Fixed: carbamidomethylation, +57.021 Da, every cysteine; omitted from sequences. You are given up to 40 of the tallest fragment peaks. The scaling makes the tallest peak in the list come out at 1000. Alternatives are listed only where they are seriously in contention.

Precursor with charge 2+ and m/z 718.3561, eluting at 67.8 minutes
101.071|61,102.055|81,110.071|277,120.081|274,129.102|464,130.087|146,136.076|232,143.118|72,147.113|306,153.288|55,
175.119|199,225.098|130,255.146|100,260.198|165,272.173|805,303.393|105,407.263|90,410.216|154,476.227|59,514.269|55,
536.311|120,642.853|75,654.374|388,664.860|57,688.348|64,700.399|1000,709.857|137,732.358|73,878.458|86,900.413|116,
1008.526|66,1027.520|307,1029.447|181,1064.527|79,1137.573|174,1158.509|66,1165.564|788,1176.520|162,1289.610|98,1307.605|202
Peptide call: KGGEADNLDEFLK
Reliability: confident, 99%
Mods: none; Chemical formula: C62H98N16O23; Theoretical neutral mass: 1434.6991 Da; Precursor error: -1.0 ppm; Explained intensity: 34%; Protein match: Double-strand-break repair protein rad21 homolog (RAD21, O60216); Stretches of unproven order: G2-E4, A5-D6, N7-D9
Peak labels:
ion	m/z
Imm-E	102.06
Imm-F	120.08
y1-H2O	129.10
y1-NH3	130.09
y1	147.11
y2	260.20
y3	407.26
y4	536.31
prec-NH3(2+)	709.86
y7	878.46
b9	900.41
b10	1029.45
y9	1064.53
b11-H2O	1158.51
b11	1176.52
b12	1289.61
y12	1307.61

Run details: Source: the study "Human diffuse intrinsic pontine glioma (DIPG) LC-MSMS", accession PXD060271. The biological material was derived from Homo sapiens. Sample details: material: cells; extract: anti-Flag immunoprecipitation. Protease for the digest: trypsin. How were the spectra acquired? On Q Exactive HF, using HCD.